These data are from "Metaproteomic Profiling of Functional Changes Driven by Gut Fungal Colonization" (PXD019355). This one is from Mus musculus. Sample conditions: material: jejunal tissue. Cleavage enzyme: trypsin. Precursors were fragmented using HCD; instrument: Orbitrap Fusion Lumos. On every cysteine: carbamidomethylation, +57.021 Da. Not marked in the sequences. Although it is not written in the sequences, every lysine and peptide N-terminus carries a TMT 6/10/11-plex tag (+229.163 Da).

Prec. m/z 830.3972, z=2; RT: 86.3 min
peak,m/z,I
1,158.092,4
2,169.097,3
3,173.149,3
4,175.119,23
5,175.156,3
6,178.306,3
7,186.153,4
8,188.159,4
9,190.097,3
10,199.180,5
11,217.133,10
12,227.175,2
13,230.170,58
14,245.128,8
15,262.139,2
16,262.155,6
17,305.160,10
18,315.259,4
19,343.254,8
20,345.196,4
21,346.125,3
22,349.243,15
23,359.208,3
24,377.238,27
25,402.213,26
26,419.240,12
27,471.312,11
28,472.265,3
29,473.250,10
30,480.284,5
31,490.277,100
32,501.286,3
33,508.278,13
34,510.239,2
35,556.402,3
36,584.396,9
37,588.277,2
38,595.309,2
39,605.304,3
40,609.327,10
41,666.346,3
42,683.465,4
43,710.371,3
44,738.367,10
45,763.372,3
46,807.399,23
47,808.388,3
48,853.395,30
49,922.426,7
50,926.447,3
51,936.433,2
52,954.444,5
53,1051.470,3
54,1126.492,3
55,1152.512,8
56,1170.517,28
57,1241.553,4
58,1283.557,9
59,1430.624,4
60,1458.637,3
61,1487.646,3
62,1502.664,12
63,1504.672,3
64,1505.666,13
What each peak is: y1-17 158.092; int AP 169.097; y1 175.119; int PF-28 217.133; whole tag 230.170; int PF 245.128; y2-17 305.160; int TED 346.125; a1 349.243; b1 377.238; y3-17 402.213; y3 419.240; y4-18 472.265; y4-17 473.250; a2 480.284; y4 490.277; b2 508.278; y5-17 588.277; y5 605.304; b3 609.327; a4 710.371; b4 738.367; y7 807.399; b5 853.395; y8 922.426; a6 926.447; b6-18 936.433; b6 954.444; y9 1051.470; y10 1152.512; b8 1170.517; b9 1241.553; y11 1283.557
Proposed sequence: FMTEDTTDAPFR, almost certain, 99%
Modifications: only the fixed ones
Formula: C70[13C]4H111N16[15N]O24S
Monoisotopic mass: 1658.7813 Da
Cleavages seen: 10 of 11
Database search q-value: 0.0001
From protein: Leukocyte elastase inhibitor A (Serpinb1a, Q9D154)
Residues: 175-186
Measured neutral mass: 1658.780 Da